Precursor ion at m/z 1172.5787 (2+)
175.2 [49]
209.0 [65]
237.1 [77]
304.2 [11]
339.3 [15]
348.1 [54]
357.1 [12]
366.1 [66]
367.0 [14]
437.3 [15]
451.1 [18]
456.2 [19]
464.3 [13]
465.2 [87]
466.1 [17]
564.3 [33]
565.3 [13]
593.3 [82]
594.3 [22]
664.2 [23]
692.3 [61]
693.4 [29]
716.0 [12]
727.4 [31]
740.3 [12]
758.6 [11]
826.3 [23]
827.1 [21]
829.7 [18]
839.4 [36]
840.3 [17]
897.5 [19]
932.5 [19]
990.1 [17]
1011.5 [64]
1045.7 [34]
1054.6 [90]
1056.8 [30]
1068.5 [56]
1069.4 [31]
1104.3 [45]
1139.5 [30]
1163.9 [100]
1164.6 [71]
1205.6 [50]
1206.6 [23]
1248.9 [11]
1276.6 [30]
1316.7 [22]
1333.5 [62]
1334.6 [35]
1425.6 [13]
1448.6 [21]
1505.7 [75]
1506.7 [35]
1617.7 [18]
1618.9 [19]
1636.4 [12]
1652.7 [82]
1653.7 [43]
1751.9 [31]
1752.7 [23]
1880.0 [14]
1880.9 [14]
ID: HVEVQVFGDQHGNAVYLFER - confident
Formula: C106H154N30O31
Monoisotopic mass: 2343.1396 Da
Precursor mass error: +1.4 ppm
Bond coverage: 17 of 19
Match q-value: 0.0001
Precursor neutral mass: 2343.143 Da
Stretches of unproven order: D9-Q10, G12-N13
Fragment matches: 175.2 [y1], 304.2 [y2], 451.1 [y3], 564.3 [y4], 727.4 [y5], 826.3 [y6], 897.5 [y7], 1068.5 [y9], 1205.6 [y10], 1448.6 [y12], 1505.7 [y13], 1652.7 [y14], 1751.9 [y15], 1880.0 [y16], 990.1 [y17(2+)], 1054.6 [y18(2+)], 1104.3 [y19(2+)], 237.1 [b2], 366.1 [b3], 465.2 [b4], 593.3 [b5], 692.3 [b6], 839.4 [b7], 1139.5 [b10], 1276.6 [b11], 1617.7 [b15], 348.1 [b3-H2O], 209.0 [a2], 437.3 [a4], 664.2 [a6], 716.0 [y12-H2O(2+) or b13-NH3(2+)], 1011.5 [y8 or b9], 1333.5 [y11 or b12], 1163.9 [precursor-H2O(2+)], 367.0 [b3 M+1], 466.1 [b4 M+1], 565.3 [y4 M+1], 594.3 [b5 M+1], 693.4 [b6 M+1], 840.3 [b7 M+1], 1069.4 [y9 M+1], 1206.6 [y10 M+1], 1506.7 [y13 M+1], 1653.7 [y14 M+1], 1752.7 [y15 M+1], 1880.9 [y16 M+1]

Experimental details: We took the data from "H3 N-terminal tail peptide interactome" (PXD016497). Organism: Xenopus laevis. enzyme=trypsin. Instrument: Orbitrap Fusion (fragmentation by HCD). Fragment masses are of low resolution, good to about 0.5 m/z.